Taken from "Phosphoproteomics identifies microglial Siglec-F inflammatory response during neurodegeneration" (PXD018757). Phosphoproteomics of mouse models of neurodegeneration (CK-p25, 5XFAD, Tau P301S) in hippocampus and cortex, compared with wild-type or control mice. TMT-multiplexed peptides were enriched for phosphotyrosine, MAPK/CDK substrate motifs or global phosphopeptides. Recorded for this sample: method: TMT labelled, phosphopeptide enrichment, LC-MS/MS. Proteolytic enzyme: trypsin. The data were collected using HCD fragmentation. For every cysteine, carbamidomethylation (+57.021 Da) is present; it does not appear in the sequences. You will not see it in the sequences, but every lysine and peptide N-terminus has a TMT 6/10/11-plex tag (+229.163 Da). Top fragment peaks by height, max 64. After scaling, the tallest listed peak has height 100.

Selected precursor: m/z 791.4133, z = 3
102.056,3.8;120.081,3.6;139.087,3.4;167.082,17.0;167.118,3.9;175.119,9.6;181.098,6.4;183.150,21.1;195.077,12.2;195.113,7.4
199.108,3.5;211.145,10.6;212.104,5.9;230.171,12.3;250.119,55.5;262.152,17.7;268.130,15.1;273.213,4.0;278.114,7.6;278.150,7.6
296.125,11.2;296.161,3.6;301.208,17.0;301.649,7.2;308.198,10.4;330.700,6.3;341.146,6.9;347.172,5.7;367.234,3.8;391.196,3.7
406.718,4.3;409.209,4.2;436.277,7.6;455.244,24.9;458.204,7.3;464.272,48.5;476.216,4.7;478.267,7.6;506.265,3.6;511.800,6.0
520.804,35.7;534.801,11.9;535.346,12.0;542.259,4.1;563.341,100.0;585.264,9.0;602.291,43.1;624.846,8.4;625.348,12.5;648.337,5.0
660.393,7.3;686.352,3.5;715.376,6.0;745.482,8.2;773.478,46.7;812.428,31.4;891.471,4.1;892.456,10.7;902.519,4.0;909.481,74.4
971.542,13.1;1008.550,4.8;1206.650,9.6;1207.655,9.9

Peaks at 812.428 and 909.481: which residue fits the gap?
The spacing of 97.053 matches proline (P), whose residue mass is 97.053.

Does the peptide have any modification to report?
Yes. What should be reported: phosphorylation on S7.

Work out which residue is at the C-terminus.
That is arginine (R).

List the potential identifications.
  AYVPLES[Phospho]PPTVPPLPNESR, probability 99%

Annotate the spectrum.
102.056 → imm. E
167.118 → PP-CO internal
175.119 → y1
181.098 → PT-H2O internal
183.150 → PL-CO internal
195.113 → PP internal
199.108 → PT internal
211.145 → PL internal
212.104 → PN internal
230.171 → cleaved tag
262.152 → y2
273.213 → a1
278.150 → PPT-H2O internal
296.161 → PPT internal
301.208 → b1
301.649 → y5++
308.198 → PPL internal
341.146 → PNE internal
391.196 → y3
406.718 → y7++
436.277 → a2
455.244 → y8++
464.272 → b2
535.346 → a3
563.341 → b3
585.264 → y5-NH3
602.291 → y5
648.337 → PPLPNE internal
660.393 → b4
715.376 → y6
745.482 → a5
773.478 → b5
812.428 → y7
891.471 → y8-H2O
892.456 → y8-NH3
902.519 → b6
909.481 → y8
971.542 → b7-H3PO4
1008.550 → y9
1206.650 → y11
1207.655 → y11 isotope

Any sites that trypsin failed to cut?
No.

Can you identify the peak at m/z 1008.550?
You are looking at y9 at m/z 1008.550, which corresponds to the last 9 residues (VPPLPNESR), charge 1+.

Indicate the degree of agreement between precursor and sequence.
Since the calculated m/z is 791.4082, the error works out to +6.4 ppm.

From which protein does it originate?
Pleckstrin homology domain-containing family A member 6 (Plekha6, Q7TQG1), residues 810 to 828.